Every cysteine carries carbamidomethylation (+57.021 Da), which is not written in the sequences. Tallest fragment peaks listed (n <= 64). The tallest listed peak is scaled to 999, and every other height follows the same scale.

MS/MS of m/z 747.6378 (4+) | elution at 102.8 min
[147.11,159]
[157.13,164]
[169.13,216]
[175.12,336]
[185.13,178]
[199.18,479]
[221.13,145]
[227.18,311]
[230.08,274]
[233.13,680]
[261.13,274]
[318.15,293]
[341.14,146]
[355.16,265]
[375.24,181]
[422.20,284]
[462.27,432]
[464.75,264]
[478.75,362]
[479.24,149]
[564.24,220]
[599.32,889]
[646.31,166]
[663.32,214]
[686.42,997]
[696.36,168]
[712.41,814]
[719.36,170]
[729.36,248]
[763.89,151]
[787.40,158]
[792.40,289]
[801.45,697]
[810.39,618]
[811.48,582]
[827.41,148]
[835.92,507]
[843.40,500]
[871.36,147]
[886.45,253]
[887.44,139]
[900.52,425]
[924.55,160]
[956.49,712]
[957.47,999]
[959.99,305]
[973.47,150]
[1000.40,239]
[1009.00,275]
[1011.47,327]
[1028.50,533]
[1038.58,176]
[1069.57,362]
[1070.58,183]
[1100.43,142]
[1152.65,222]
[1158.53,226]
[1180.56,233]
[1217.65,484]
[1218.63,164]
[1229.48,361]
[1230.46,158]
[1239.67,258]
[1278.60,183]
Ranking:
  M(+15.99)IGGKPQDIIFTSGGTESNNLVIHSTVR	0.99
PTMs: oxidation on M1 | Calculated mass: 2986.5182 Da | Error: +1.3 ppm | Intensity explained: 47% | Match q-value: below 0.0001 | From protein: Selenocysteine lyase (Scly, Q68FT9) | Observed mass: 2986.522 Da | Order taken from the database: M1-I2, G4-D8, G15-E17, T26-V27
Identified fragments:
[147.11,159] [?]
[157.13,164] [?]
[169.13,216] [?]
[175.12,336] [y_1]
[185.13,178] [?]
[199.18,479] [internal-II-CO]
[221.13,145] [?]
[227.18,311] [internal-II]
[230.08,274] [?]
[233.13,680] [a_2]
[261.13,274] [b_2]
[318.15,293] [b_3]
[341.14,146] [?]
[355.16,265] [?]
[375.24,181] [y_3]
[422.20,284] [b_8²⁺]
[462.27,432] [y_4]
[464.75,264] [?]
[478.75,362] [b_9²⁺]
[479.24,149] [?]
[564.24,220] [?]
[599.32,889] [y_5]
[646.31,166] [?]
[663.32,214] [?]
[686.42,997] [?]
[696.36,168] [?]
[712.41,814] [y_6]
[719.36,170] [?]
[729.36,248] [?]
[763.89,151] [y_14²⁺]
[787.40,158] [?]
[792.40,289] [y_15²⁺]
[801.45,697] [?]
[810.39,618] [?]
[811.48,582] [y_7]
[827.41,148] [y_16-NH3²⁺]
[835.92,507] [y_16²⁺]
[843.40,500] [b_8]
[871.36,147] [?]
[886.45,253] [y_17²⁺]
[887.44,139] [?]
[900.52,425] [?]
[924.55,160] [y_8]
[956.49,712] [b_9]
[957.47,999] [?]
[959.99,305] [y_18²⁺]
[973.47,150] [?]
[1000.40,239] [?]
[1009.00,275] [?]
[1011.47,327] [?]
[1028.50,533] [?]
[1038.58,176] [?]
[1069.57,362] [b_10]
[1070.58,183] [?]
[1100.43,142] [?]
[1152.65,222] [y_10]
[1158.53,226] [?]
[1180.56,233] [?]
[1217.65,484] [?]
[1218.63,164] [?]
[1229.48,361] [?]
[1230.46,158] [?]
[1239.67,258] [y_11]
[1278.60,183] [?]

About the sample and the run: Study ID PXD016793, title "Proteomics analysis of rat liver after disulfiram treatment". The sample derives from Rattus norvegicus. Sample conditions: strain: Sprague-Dawley; material: liver; treatment: none (standard diet alone); dose: 0 mg/kg body weight; medium: standard diet; time: 12 weeks. Cleaved with trypsin. Fragmentation was carried out by HCD, with Q Exactive as the instrument.